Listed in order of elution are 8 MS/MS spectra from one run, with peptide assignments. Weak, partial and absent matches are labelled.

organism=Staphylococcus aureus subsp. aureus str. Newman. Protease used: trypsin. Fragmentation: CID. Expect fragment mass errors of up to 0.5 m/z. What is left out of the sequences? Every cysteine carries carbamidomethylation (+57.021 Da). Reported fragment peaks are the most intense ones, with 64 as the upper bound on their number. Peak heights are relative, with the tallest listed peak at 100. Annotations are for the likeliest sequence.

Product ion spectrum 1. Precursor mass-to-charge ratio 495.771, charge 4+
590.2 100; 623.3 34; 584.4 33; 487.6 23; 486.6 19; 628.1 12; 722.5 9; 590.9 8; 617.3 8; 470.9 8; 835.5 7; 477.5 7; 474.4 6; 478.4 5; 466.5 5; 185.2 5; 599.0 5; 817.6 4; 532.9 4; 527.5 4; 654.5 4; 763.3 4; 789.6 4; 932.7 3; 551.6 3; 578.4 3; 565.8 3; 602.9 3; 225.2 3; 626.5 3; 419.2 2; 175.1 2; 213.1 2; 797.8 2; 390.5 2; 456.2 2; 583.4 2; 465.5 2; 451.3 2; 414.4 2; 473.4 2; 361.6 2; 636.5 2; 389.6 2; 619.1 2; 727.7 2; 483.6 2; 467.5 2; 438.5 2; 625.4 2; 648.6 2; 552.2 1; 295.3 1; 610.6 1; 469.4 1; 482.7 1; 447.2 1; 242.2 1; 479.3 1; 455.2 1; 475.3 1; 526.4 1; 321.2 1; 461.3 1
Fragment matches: {"175.1": "y(1) +R", "470.9": "y(8)^2", "584.4": "y(10)^2 +NL", "628.1": "y(11)^2 +S", "590.2": "y(16)^3", "623.3": "y(17)^3 +V", "213.1": "b(2) +LV", "456.2": "b(4) +DK", "185.2": "a(2)"}
Proposed sequence: LVDKAAQSNLIHSNKADR
Confidence in the match: 99%
Could also be: none
Share of listed intensity explained: 50%; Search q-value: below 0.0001; Species: Staphylococcus aureus

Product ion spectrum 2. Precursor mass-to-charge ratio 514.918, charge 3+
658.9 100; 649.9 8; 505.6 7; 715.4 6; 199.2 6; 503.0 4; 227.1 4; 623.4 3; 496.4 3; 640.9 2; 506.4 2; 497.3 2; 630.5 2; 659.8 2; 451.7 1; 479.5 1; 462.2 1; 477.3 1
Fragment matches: {"623.4": "y(5)", "658.9": "y(12)^2", "715.4": "y(13)^2 +I", "227.1": "b(2) +LI", "649.9": "y(12)-H2O^2"}
Proposed sequence: LIGGCCGTTPEHIK
Confidence in the match: 90%
Could also be: none
Share of listed intensity explained: 78%; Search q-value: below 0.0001; Species: Staphylococcus aureus

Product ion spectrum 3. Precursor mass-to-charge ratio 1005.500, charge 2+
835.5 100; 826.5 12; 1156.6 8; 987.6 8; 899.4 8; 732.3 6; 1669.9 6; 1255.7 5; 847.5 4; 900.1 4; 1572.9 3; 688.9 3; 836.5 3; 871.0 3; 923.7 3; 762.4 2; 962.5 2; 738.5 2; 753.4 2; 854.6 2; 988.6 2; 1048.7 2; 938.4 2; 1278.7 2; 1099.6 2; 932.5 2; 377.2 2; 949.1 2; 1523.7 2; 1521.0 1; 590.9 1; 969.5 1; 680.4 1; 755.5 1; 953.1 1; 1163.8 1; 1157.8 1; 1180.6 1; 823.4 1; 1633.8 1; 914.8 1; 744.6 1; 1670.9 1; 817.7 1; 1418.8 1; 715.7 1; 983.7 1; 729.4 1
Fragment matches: {"732.3": "y(7)", "847.5": "y(8) +D", "962.5": "y(9) +D", "1156.6": "y(11) +GH", "1255.7": "y(12) +V", "1572.9": "y(15) +PGY", "1669.9": "y(16) +P", "835.5": "y(16)^2", "871.0": "y(17)^2 +A", "899.4": "y(18)^2 +G", "755.5": "b(8)", "854.6": "b(9) +V", "1048.7": "b(11) +GH", "1278.7": "b(13) +DD", "826.5": "a(9)", "1157.8": "y(11) 13C", "1670.9": "y(16) 13C"}
Proposed sequence: LVGAPPGYVGHDDGGQLTEK
Confidence in the match: 99%
Could also be: none
Share of listed intensity explained: 74%; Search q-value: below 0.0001; Species: Staphylococcus aureus

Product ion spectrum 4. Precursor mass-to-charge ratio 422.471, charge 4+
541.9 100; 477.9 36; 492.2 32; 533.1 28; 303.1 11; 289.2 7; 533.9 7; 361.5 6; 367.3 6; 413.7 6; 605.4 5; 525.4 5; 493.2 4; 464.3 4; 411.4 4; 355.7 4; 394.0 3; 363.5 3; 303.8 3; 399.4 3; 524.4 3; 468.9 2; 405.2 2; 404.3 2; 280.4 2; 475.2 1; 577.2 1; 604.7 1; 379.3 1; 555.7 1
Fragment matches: {"477.9": "y(8)^2", "541.9": "y(9)^2 +Q", "492.2": "b(4)", "605.4": "b(5) +I", "303.1": "b(5)^2", "533.1": "y(9)-H2O^2 or y(9)-NH3^2", "493.2": "b(4) 13C"}
Proposed sequence: ITNYIQDLASHFHK
Confidence in the match: 90%
Could also be: none
Share of listed intensity explained: 74%; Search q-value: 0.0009; Species: Staphylococcus aureus

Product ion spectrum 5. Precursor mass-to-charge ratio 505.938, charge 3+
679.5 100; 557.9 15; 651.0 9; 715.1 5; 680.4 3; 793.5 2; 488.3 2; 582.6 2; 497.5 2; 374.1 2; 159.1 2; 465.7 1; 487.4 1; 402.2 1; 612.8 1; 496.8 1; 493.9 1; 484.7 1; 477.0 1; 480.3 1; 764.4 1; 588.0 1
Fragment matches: {"793.5": "y(6)", "557.9": "y(9)^2 +IAH", "651.0": "y(10)^2 +W", "679.5": "y(11)^2 +G", "715.1": "y(12)^2 +A"}
Proposed sequence: SAGWIAHILEQYK
Confidence in the match: 99%
Could also be: none
Share of listed intensity explained: 84%; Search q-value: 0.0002; Species: Staphylococcus aureus

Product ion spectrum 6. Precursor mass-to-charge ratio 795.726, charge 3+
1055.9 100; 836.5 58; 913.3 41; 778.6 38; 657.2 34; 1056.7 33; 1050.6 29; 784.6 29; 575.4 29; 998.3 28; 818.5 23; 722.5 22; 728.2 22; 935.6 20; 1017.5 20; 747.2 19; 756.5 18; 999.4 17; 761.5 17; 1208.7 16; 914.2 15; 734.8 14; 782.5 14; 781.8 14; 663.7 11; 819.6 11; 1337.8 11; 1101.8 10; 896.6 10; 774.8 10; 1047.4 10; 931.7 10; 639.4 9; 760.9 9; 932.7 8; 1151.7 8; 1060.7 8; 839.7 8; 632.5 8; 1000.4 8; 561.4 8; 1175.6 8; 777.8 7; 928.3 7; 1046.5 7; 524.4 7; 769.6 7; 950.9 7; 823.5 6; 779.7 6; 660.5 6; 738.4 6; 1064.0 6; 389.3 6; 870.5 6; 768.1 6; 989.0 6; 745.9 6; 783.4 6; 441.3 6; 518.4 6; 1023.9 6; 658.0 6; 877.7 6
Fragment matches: {"632.5": "y(6)", "761.5": "y(7) +E", "818.5": "y(8) +G", "931.7": "y(9) +L", "1060.7": "y(10) +E", "1175.6": "y(11) +D", "657.2": "y(12)^2 +H", "781.8": "y(14)^2 +YS", "839.7": "y(15)^2 +D", "913.3": "y(16)^2 +F", "998.3": "y(18)^2 +GI", "1055.9": "y(19)^2 +D", "561.4": "b(5)", "823.5": "b(7) +FD", "663.7": "b(11)^2", "728.2": "b(12)^2 +E", "784.6": "b(13)^2 +L", "877.7": "b(15)^2 +GE", "989.0": "y(18)-H2O^2", "1046.5": "y(19)-H2O^2", "747.2": "b(20)^3 or y(20)^3", "819.6": "y(8) 13C"}
Proposed sequence: FKDGIFDYSHDELGETIASIK
Confidence in the match: 99%
Could also be: none
Share of listed intensity explained: 43%; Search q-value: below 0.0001; Species: Staphylococcus aureus

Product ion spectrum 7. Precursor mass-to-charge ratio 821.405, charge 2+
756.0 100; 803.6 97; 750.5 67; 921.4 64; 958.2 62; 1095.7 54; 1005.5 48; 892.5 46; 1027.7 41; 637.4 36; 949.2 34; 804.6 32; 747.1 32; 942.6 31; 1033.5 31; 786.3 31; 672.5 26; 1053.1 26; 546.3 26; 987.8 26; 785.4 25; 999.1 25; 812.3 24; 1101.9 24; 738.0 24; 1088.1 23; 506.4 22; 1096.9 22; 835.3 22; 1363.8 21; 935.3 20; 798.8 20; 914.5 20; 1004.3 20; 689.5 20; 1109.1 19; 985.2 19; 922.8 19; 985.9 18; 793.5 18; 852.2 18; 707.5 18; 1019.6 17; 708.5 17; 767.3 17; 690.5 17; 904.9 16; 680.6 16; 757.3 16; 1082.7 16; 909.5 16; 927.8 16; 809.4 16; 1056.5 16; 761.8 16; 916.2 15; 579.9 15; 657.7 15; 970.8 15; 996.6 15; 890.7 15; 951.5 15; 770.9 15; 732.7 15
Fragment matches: {"637.4": "y(5)", "750.5": "y(6) +L", "1082.7": "y(9) +FNA", "707.5": "b(6)", "892.5": "b(8) +NA", "1005.5": "b(9) +L", "1363.8": "b(12) +TEQ", "689.5": "b(6)-H2O", "812.3": "prec-H2O^2"}
Proposed sequence: ITEDTFNALTEQFI
Confidence in the match: 90%
Could also be: none
Share of listed intensity explained: 17%; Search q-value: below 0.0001; Species: Staphylococcus aureus

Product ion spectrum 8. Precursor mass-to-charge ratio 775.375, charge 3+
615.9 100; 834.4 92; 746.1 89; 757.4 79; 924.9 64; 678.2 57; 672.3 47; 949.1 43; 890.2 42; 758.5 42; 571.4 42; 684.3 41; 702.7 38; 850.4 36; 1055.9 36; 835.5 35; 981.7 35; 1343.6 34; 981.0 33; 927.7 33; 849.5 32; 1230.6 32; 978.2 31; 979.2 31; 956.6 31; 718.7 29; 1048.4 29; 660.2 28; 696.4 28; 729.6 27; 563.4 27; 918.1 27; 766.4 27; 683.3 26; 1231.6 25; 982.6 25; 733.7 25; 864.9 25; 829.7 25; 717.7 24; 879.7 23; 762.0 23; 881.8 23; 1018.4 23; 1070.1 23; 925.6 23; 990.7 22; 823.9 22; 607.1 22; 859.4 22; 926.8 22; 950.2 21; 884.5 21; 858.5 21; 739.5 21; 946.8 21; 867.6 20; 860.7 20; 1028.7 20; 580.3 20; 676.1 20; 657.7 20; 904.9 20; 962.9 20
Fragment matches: {"563.4": "y(5)", "678.2": "y(6) +D", "834.4": "y(8) +GV", "580.3": "b(11)^2", "1230.6": "b(12) +A", "615.9": "b(12)^2", "1343.6": "b(13) +L", "672.3": "b(13)^2", "746.1": "b(14)^2 +F", "823.9": "b(16)^2 +GV", "924.9": "b(18)^2 +DS", "660.2": "y(6)-H2O", "683.3": "b(7)-H2O", "571.4": "b(11)-H2O^2", "1018.4": "b(20)^2 or a(10)", "835.5": "y(8) 13C", "1231.6": "b(12) 13C"}
Proposed sequence: VSLNDGDPFTIALFGVDSDADR
Confidence in the match: 60%
Could also be: none